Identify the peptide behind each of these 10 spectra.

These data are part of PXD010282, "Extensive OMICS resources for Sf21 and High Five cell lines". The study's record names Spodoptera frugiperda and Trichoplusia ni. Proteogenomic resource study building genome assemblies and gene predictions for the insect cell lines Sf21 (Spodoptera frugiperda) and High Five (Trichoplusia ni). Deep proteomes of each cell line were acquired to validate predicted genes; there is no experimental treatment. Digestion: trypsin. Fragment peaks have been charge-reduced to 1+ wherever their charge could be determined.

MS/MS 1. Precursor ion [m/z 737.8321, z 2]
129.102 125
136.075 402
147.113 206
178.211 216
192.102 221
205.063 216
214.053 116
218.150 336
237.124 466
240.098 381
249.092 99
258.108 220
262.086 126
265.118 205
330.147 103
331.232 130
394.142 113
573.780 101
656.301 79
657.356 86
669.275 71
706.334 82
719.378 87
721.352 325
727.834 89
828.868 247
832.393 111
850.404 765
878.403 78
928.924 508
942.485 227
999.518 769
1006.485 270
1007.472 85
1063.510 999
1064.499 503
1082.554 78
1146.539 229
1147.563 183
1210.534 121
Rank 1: YTM[Oxidation]GGVENM[Oxidation]ELAK
Probability correct: 99%
Identified fragments: y10+ at 1063.510, y10-CH4SO+ at 999.518, y7+ at 850.404, a2+ at 237.124, immonium Y at 136.075, y2+ at 218.150, y6+ at 721.352, y9+ at 1006.485, y11-CH4SO+ at 1146.539, y9-CH4SO+ at 942.485, M[Oxidation]G internal at 205.063, y1+ at 147.113, b2+ at 265.118, y3+ at 331.232, NM[Oxidation] internal at 262.086, y1-H2O+ at 129.102, y11+ at 1210.534, b3-H2O+ at 394.142, y7-H2O+ at 832.393, TM[Oxidation] internal at 249.092, y6-CH4SO+ at 657.356, y12++ at 656.301

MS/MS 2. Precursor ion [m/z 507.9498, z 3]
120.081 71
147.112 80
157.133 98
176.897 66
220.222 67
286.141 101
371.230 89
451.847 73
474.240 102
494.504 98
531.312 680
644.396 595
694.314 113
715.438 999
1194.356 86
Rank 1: MSSFIGAIAIGDLVK
Probability correct: 90%
Identified fragments: y7+ at 715.438, y5+ at 531.312, y6+ at 644.396, b7+ at 694.314, IGD internal at 286.141, y1+ at 147.112, immonium F at 120.081

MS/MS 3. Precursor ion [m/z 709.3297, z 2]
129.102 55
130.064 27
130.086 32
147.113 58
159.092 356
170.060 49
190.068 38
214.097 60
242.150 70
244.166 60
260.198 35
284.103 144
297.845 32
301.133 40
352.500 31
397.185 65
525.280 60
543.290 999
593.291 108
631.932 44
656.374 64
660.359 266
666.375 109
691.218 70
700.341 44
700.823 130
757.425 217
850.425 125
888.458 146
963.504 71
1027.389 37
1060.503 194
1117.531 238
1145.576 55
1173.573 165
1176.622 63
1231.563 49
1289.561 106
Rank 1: WNGGDMTLPGGGQK
Probability correct: 99%
Identified fragments: y6+ at 543.290, immonium W at 159.092, y12+ at 1117.531, y8+ at 757.425, y11+ at 1060.503, y9+ at 888.458, b2-NH3+ at 284.103, p-NH3++ at 700.823, PGGGQ internal at 397.185, y7+ at 656.374, y1+ at 147.113, y1-H2O+ at 129.102, y13+ at 1231.563, b2+ at 301.133, y1-NH3+ at 130.086

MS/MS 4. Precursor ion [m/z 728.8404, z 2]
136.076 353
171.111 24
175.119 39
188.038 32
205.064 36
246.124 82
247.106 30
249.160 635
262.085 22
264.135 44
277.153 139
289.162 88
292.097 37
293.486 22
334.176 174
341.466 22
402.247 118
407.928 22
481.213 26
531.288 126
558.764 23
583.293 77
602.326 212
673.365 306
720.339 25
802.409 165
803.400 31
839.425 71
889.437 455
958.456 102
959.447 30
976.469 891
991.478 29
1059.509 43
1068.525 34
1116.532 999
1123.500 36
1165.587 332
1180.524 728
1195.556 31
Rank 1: YIGM[Oxidation]SSEAAELGGR
Probability correct: 99%
Identified fragments: y12-CH4SO+ at 1116.532, y10+ at 976.469, y12+ at 1180.524, a2+ at 249.160, y9+ at 889.437, immonium Y at 136.076, y7+ at 673.365, y6+ at 602.326, b3+ at 334.176, y8+ at 802.409, b2+ at 277.153, y5+ at 531.288, y4+ at 402.247, y10-H2O+ at 958.456, y3+ at 289.162, y11-CH4SO+ at 1059.509, y1+ at 175.119, GM[Oxidation]S internal at 292.097, GM[Oxidation] internal at 205.064, y11+ at 1123.500, y10-NH3+ at 959.447, b4+ at 481.213

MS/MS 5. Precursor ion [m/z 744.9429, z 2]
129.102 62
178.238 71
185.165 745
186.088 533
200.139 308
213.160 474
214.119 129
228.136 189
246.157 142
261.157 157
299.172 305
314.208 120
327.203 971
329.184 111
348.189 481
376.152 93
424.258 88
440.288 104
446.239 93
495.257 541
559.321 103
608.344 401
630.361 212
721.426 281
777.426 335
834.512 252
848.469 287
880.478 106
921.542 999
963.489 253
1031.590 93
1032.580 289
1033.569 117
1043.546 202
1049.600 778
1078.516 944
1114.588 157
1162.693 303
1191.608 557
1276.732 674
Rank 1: LVNLQSLLLFSNK
Probability correct: 99%
Identified fragments: y8+ at 921.542, b3+ at 327.203, y9+ at 1049.600, a2+ at 185.165, y11+ at 1276.732, y4+ at 495.257, y3+ at 348.189, b2+ at 213.160, y5+ at 608.344, NL-CO internal at 200.139, y10+ at 1162.693, y9-NH3+ at 1032.580, y6+ at 721.426, y7+ at 834.512, y11-NH3++ at 630.361, NL internal at 228.136, y2+ at 261.157, VN internal at 214.119, SLL internal at 314.208, LQS internal at 329.184, b4+ at 440.288, y9-H2O+ at 1031.590, y1-H2O+ at 129.102

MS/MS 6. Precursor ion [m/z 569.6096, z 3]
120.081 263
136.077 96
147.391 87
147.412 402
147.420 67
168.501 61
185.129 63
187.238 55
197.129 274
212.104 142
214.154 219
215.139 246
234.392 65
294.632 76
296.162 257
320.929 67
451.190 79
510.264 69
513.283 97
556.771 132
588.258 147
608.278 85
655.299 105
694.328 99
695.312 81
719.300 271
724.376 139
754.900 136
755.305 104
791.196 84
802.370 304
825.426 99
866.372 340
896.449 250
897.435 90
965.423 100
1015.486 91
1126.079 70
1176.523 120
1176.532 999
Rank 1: QLAAFPNVFMHM[Oxidation]ER
Probability correct: 90%
Identified fragments: y9+ at 1176.532, y6+ at 866.372, y6-CH4SO+ at 802.370, y5+ at 719.300, immonium F at 120.081, b3-NH3+ at 296.162, a2+ at 214.154, y4+ at 588.258, PN internal at 212.104, b7-H2O+ at 724.376, y5-CH4SO+ at 655.299, y7+ at 965.423, b5-H2O+ at 513.283, y8-CH4SO+ at 1015.486, y4++ at 294.632, LA internal at 185.129

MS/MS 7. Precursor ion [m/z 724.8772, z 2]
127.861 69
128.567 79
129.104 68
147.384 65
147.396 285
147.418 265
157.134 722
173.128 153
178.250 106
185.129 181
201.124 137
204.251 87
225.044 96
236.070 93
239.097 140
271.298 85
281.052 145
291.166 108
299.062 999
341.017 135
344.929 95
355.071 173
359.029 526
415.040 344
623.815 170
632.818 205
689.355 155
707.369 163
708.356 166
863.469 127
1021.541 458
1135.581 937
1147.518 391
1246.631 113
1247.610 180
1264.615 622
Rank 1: AIENGTGVRPYSGK
Probability correct: 90%
Identified fragments: y11+ at 1135.581, a2+ at 157.134, y12+ at 1264.615, y10+ at 1021.541, y12++ at 632.818, b2+ at 185.129, y12-NH3+ at 1247.610, y12-H2O++ at 623.815, y13++ at 689.355, y8+ at 863.469, y12-H2O+ at 1246.631, y3+ at 291.166, y1-H2O+ at 129.104

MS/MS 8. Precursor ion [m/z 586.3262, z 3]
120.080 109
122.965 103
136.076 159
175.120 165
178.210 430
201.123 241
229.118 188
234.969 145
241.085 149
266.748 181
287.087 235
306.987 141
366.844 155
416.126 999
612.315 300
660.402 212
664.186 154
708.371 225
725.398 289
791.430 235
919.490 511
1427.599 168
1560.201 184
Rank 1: IQNQQLLQMATLVEK
Probability correct: 90%
Identified fragments: y8+ at 919.490, b5+ at 612.315, b6+ at 725.398, y7+ at 791.430, b6-NH3+ at 708.371, y6+ at 660.402

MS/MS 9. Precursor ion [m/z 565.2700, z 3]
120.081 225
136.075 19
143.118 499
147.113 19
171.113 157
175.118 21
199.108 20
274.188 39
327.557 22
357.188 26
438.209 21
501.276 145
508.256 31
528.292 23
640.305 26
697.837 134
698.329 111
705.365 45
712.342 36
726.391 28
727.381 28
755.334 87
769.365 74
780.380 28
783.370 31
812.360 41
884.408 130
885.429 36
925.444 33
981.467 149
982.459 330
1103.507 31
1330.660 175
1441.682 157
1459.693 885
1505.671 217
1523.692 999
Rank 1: AVEARPADDGFGSM[Oxidation]VR
Probability correct: 99%
Identified fragments: y14+ at 1523.692, y14-CH4SO+ at 1459.693, a2+ at 143.118, b10+ at 982.459, immonium F at 120.081, y14-H2O+ at 1505.671, b2+ at 171.113, y5-CH4SO+ at 501.276, y13++ at 697.837, y8+ at 884.408, y7+ at 769.365, y7-CH4SO+ at 705.365, y2+ at 274.188, y6+ at 712.342, b9+ at 925.444, y4+ at 508.256, y11-CH4SO+ at 1103.507, EAR internal at 357.188, y1+ at 175.118

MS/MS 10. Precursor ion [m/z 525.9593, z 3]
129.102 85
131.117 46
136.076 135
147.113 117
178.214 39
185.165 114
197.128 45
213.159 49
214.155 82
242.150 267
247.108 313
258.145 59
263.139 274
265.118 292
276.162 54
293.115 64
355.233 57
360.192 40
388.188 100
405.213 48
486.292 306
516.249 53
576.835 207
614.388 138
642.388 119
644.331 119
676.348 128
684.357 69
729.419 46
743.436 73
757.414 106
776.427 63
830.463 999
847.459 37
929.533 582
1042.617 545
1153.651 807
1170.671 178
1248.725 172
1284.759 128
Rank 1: EYLQLVSEKPIEK
Probability correct: 99%
Identified fragments: y7+ at 830.463, y10-NH3+ at 1153.651, y8+ at 929.533, y9+ at 1042.617, y4+ at 486.292, a2+ at 265.118, LQ internal at 242.150, y10-H2O++ at 576.835, y10+ at 1170.671, y5+ at 614.388, immonium Y at 136.076, y11++ at 642.388, y1+ at 147.113, LV-CO internal at 185.165, b3-H2O+ at 388.188, y1-H2O+ at 129.102, LQ-CO internal at 214.155, y6+ at 743.436, b2+ at 293.115, y2-H2O+ at 258.145, LQL internal at 355.233, b4-H2O+ at 516.249, LV internal at 213.159, YLQ internal at 405.213